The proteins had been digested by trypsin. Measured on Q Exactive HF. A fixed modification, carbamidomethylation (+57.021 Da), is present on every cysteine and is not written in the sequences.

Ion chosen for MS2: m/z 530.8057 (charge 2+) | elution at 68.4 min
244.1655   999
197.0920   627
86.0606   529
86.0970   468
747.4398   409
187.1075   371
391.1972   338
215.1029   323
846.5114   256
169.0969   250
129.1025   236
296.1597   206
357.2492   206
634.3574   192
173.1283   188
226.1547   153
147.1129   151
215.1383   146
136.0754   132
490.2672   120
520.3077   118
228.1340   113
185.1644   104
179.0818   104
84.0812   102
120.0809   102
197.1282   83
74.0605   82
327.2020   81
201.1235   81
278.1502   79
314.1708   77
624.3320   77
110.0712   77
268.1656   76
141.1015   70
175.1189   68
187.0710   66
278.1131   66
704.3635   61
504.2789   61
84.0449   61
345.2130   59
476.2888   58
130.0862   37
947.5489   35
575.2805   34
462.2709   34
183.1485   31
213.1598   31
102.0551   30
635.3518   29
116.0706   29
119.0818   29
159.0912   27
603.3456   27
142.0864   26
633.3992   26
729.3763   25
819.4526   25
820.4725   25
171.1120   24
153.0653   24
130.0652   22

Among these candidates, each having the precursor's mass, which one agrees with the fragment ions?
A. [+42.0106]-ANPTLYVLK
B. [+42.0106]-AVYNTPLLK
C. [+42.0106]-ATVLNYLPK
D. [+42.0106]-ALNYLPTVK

Candidate C. Totals of matched b and y ions: 2 for A, 2 for B, 11 for C and 2 for D.

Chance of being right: 0.85
Annotation: 147.11 (y_1); 244.17 (y_2); 357.25 (y_3); 520.31 (y_4); 634.36 (y_5); 747.44 (y_6); 846.51 (y_7); 947.55 (y_8); 215.10 (b_2); 314.17 (b_3); 704.36 (b_6); 129.10 (y_1-H2O); 130.09 (y_1-NH3); 226.15 (y_2-H2O); 197.09 (b_2-H2O); 296.16 (b_3-H2O); 86.06 (a_1); 187.11 (a_2); 173.13 (internal TV-CO); 185.16 (internal VL-CO); 201.12 (internal TV); 213.16 (internal VL); 228.13 (internal LN); 278.11 (internal NY); 327.20 (internal VLN); 391.20 (internal LNY); 490.27 (internal VLNY); 504.28 (internal LNYL); 74.06 (imm. T); 84.08 (imm. K-NH3); 86.10 (imm. L/I); 136.08 (imm. Y)